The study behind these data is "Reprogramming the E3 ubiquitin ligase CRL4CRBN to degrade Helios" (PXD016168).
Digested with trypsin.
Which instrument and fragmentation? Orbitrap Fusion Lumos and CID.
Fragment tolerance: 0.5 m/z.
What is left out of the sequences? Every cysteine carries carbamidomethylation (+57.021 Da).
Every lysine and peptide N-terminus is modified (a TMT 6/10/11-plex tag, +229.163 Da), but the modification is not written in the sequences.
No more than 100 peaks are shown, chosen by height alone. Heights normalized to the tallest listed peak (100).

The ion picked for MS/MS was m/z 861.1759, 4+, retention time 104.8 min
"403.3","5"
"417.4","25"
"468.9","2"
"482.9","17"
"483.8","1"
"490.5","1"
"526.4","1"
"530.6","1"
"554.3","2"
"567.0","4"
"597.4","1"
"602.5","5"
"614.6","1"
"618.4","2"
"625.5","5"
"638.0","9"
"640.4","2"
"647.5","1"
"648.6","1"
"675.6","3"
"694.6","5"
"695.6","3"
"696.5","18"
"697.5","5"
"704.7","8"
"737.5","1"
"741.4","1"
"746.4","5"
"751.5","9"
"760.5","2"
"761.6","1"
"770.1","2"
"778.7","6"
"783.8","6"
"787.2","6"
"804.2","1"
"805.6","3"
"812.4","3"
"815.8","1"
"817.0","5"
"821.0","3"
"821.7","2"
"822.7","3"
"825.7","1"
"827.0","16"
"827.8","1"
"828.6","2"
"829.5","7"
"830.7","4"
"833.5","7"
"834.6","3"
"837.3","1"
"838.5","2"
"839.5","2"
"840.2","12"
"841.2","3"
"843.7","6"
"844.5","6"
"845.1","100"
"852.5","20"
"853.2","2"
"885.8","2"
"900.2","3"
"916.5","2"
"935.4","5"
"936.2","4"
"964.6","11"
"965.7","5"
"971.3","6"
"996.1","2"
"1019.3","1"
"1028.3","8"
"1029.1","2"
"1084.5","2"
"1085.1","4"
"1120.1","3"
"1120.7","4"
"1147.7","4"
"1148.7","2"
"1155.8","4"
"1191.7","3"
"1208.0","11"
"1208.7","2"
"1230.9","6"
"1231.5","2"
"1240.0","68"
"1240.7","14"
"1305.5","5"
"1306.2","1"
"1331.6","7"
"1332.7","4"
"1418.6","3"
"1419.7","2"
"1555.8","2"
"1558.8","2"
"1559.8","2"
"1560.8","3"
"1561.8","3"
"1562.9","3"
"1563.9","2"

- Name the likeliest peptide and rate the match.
  PNLAAHMPAAALNAAGSVHSPSTSM[Oxidation]ATSSQYR (firm)

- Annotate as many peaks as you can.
  b6²⁺ at 417.4 | b7²⁺ at 482.9 | b3 at 554.3 | b4 at 625.5 | b11²⁺ at 638.0 | b5 at 696.5 | b5+i at 697.5 | b13²⁺ at 751.5 | y7 at 812.4 | y25³⁺ at 827.0 | b6 at 833.5 | b6+i at 834.6 | y17²⁺ at 900.2 | b7 at 964.6 | b7+i at 965.7 | y19²⁺ at 971.3 | y22²⁺ at 1120.1 | y10 at 1147.7 | y10+i at 1148.7 | y23²⁺ at 1155.8 | y25²⁺ at 1240.0 | y12 at 1331.6 | y12+i at 1332.7 | y13 at 1418.6 | y13+i at 1419.7

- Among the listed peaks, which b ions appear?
  b3, b4, b5, b6, b7, b11 and b13.

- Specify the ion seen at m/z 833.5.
  m/z 833.5 is labelled b6, which refers to the first 6 residues (PNLAAH), charge 1+.

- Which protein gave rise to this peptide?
  Cyclin-dependent kinase 2-associated protein 1 (CDK2AP1, O14519), residues 5 to 36.

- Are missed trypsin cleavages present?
  There are none.